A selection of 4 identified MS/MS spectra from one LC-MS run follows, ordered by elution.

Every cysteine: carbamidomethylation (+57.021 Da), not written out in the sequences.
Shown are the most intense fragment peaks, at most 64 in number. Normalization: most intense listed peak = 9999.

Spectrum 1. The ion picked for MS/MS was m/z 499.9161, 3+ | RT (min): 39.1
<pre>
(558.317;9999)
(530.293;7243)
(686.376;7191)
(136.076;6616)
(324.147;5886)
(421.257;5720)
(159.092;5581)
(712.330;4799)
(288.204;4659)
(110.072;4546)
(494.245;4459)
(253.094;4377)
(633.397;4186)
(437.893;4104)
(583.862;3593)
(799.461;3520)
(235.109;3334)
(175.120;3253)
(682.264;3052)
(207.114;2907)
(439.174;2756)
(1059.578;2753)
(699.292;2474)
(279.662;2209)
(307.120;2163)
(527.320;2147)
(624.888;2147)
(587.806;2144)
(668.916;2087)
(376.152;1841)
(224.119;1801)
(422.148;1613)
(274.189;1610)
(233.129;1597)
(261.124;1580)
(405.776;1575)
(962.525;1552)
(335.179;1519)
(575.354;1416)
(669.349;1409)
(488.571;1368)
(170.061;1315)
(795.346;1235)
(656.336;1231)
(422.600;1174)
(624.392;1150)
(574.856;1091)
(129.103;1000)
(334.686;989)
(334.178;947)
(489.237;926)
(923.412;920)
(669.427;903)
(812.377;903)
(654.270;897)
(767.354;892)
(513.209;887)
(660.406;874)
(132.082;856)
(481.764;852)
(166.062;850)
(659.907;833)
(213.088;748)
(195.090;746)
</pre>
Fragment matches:
175.12: y1
274.19: y2
421.26: y3
558.32: y4
279.66: y4^2
686.38: y5
799.46: y6
962.53: y7
481.76: y7^2
1059.58: y8
530.29: y8^2
587.81: y9^2
656.34: y10^2
437.89: y10^3
324.15: b2
439.17: b3
699.29: b5
812.38: b6
669.35: y5-17
335.18: y5-17^2
923.41: b7-17
494.25: p-17^3
213.09: int(DP)
233.13: int(PY-28)
253.09: int(HD)
261.12: int(PY)
376.15: int(DPY)
489.24: int(DPYI)
513.21: int(HDPY)
110.07: imm. H
136.08: imm. Y
159.09: imm. W
Sequence: WHDPYIQHFVR (99%)
Protein: Leucine carboxyl methyltransferase 1 (LCMT1, Q9UIC8)

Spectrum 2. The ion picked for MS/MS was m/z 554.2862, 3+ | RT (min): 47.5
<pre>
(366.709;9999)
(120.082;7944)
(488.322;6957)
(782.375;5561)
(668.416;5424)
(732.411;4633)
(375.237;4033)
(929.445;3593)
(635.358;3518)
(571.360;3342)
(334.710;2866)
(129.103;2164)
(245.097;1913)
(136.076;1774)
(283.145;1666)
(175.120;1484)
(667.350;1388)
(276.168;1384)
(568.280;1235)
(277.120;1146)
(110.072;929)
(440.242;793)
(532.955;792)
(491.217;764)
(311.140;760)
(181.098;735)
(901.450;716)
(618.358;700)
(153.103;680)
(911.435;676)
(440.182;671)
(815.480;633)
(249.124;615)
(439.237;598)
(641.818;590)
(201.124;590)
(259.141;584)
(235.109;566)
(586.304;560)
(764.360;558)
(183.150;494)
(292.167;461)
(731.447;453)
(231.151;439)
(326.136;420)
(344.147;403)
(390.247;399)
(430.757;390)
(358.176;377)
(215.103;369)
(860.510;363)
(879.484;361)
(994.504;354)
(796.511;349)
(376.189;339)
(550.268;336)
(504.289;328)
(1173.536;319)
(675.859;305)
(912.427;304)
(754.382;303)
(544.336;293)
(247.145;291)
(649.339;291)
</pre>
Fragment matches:
175.12: y1
276.17: y2
375.24: y3
488.32: y4
635.36: y5
732.41: y6
366.71: y6^2
879.48: y7
440.24: y7^2
994.50: y8
292.17: b2
439.24: b3
568.28: b4
667.35: b5
782.38: b6
929.45: b7
1173.54: b9
259.14: y2-17
571.36: y5-64
668.42: y6-64
334.71: y6-64^2
815.48: y7-64
550.27: b4-18
649.34: b5-18
764.36: b6-18
911.44: b7-18
912.43: b7-17
754.38: a6
901.45: a7
532.96: p-64^3
201.12: int(VT)
215.10: int(VD)
245.10: int(PM[+15.9949])
249.12: int(FE-28)
277.12: int(FE)
283.15: int(YF-28)
311.14: int(YF)
326.14: int(EVD-18)
344.15: int(EVD)
358.18: int(FEV-18)
376.19: int(FEV)
440.18: int(YFE)
491.22: int(FEVD)
120.08: imm. F
136.08: imm. Y
Sequence: KYFEVDFPM[+15.9949]IVTR (99%)
Protein: Leucine carboxyl methyltransferase 1 (LCMT1, Q9UIC8)

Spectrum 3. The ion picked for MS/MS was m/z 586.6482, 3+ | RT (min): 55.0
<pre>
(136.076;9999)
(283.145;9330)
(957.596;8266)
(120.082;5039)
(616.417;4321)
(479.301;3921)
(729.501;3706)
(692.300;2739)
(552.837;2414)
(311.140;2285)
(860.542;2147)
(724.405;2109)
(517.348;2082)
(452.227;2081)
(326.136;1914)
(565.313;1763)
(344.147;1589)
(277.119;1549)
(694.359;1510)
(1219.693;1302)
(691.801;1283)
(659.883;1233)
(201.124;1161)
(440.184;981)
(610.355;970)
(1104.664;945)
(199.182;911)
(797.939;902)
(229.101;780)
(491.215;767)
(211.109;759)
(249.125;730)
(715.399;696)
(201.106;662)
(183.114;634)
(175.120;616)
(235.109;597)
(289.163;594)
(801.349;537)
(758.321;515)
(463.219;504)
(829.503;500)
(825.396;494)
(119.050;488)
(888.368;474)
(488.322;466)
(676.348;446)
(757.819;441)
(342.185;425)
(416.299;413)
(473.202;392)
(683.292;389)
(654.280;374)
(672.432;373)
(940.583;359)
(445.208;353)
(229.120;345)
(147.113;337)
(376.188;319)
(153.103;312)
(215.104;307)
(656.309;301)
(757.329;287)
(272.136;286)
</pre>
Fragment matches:
416.30: y3
517.35: y4
616.42: y5
729.50: y6
860.54: y7
957.60: y8
479.30: y8^2
1104.66: y9
552.84: y9^2
1219.69: y10
610.36: y10^2
659.88: y11^2
724.41: y12^2
797.94: y13^2
311.14: b2
440.18: b3
654.28: b5
801.35: b6
715.40: y12-18^2
283.15: a2
183.11: int(VT-18)
201.11: int(PM-28)
201.12: int(VT)
211.11: int(EV-18)
215.10: int(VD)
229.10: int(PM)
229.12: int(EV)
249.13: int(FE-28)
277.12: int(FE)
326.14: int(EVD-18)
342.19: int(PMI)
344.15: int(EVD)
376.19: int(FEV)
491.22: int(FEVD)
120.08: imm. F
136.08: imm. Y
Sequence: YFEVDFPMIVTRKL (99%)
Protein: Leucine carboxyl methyltransferase 1 (LCMT1, Q9UIC8)

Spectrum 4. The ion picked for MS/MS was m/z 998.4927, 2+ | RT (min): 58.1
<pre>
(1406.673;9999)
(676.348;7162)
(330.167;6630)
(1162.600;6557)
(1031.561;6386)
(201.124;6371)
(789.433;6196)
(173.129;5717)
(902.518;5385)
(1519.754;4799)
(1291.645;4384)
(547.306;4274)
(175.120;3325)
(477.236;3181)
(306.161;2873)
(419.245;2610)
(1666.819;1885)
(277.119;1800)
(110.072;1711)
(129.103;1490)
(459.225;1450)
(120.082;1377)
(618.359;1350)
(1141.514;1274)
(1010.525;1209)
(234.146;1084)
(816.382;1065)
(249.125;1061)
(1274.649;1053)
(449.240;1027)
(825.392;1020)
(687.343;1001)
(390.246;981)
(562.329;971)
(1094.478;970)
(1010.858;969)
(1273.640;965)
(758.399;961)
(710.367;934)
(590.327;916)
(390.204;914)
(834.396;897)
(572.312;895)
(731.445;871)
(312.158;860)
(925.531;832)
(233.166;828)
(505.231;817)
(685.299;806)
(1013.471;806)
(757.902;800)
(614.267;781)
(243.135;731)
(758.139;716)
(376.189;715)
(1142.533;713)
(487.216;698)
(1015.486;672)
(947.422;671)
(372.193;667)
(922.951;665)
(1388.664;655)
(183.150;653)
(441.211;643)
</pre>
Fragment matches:
175.12: y1
306.16: y2
419.25: y3
547.31: y4
676.35: y5
789.43: y6
902.52: y7
1031.56: y8
1162.60: y9
1291.65: y10
1406.67: y11
1519.75: y12
1666.82: y13
201.12: b2
330.17: b3
477.24: b4
590.33: b5
834.40: b7
1094.48: b9
1273.64: y10-18
1388.66: y11-18
312.16: b3-18
459.23: b4-18
572.31: b5-18
687.34: b6-18
816.38: b7-18
947.42: b8-18
173.13: a2
449.24: a4
562.33: a5
243.14: int(LE)
249.13: int(EF-28)
277.12: int(EF)
372.19: int(LEF-18)
376.19: int(FLD)
390.20: int(LEF)
505.23: int(EFLD)
120.08: imm. F
1274.65: y10-18 iso1
Sequence: SLEFLDEMELLEQLMR (99%)
Protein: Leucine carboxyl methyltransferase 1 (LCMT1, Q9UIC8)

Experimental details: Sample: Homo sapiens. Acquired with HCD fragmentation.